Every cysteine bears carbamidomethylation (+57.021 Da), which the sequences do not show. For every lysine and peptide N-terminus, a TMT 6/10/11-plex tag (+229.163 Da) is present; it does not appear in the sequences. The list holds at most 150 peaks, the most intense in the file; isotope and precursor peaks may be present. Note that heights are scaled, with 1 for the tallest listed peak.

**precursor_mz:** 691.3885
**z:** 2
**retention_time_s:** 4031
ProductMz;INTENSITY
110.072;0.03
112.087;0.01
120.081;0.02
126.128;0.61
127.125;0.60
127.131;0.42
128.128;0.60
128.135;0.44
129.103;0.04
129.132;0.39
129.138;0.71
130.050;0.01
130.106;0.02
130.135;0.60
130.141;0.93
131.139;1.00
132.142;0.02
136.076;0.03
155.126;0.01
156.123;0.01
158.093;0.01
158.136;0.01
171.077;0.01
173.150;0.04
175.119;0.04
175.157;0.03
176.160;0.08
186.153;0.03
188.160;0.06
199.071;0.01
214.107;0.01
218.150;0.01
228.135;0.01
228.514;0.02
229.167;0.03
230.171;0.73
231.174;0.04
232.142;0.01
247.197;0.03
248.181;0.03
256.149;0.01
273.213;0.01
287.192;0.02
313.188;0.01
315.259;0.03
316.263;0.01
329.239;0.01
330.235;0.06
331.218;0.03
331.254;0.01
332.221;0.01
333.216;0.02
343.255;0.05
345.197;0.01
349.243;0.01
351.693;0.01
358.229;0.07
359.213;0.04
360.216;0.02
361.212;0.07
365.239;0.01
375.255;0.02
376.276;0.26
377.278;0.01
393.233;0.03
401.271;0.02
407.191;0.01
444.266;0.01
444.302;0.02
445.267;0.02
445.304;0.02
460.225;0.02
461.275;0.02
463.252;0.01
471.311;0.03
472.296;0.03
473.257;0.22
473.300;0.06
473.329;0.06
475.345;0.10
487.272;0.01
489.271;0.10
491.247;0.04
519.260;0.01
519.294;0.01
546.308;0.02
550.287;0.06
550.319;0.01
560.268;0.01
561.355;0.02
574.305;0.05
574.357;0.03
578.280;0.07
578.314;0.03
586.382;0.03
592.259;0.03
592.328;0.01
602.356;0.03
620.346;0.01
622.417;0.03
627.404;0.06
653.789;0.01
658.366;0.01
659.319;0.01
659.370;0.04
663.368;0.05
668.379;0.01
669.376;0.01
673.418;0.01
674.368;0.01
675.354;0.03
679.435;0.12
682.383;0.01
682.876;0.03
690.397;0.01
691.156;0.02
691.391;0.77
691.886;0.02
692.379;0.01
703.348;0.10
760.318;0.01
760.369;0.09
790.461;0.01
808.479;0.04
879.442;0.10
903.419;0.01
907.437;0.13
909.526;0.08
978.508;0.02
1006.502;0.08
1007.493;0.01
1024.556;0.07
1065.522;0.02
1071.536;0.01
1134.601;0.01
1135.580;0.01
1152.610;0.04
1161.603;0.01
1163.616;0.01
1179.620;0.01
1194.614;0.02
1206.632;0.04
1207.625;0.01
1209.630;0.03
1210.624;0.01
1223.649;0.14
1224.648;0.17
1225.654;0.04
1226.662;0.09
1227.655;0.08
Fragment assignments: y1 +K at 376.276 | y2 +V at 475.345 | y3 +F at 622.417 | y4 +G at 679.435 | y5 +E at 808.479 | y6 +T at 909.526 | y7 +D at 1024.556 | b1 +Q at 358.229 | b2 +D at 473.257 | b3 +T at 574.305 | b4 +E at 703.348 | b5 +G at 760.369 | b6 +F at 907.437 | b7 +V at 1006.502 | y5-H2O at 790.461 | a1 at 330.235 | a2 at 445.267 | a3 at 546.308 | a4 at 675.354 | a6 at 879.442 | a7 at 978.508 | parent-H2O++ at 682.383 | parent-NH3++ at 682.876 | parent++ at 691.391 | imm(F) at 120.081 | intact tag at 230.171 | tag reporter at 126.128 | tag reporter at 127.125 | tag reporter at 127.131 | tag reporter at 128.128 | tag reporter at 128.135 | tag reporter at 129.132 | tag reporter at 129.138 | tag reporter at 130.135 | tag reporter at 130.141 | tag reporter at 131.139 | tag reporter M+1 at 132.142 | intact tag M+1 at 231.174 | y1 M+1 at 377.278 | parent++ M+1 at 691.886
Candidate peptides:
#1 QDTEGFVK (secure)
Theoretical neutral mass: 1380.7655 Da
Error: -2.2 ppm
Protein's organism: Saccharomyces cerevisiae

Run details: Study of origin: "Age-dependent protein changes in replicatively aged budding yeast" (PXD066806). This one is from Saccharomyces cerevisiae. Recorded for this sample: strain: BY4743 (diploid); material: isolated nuclei. The protease used was trypsin. Source instrument: Q Exactive.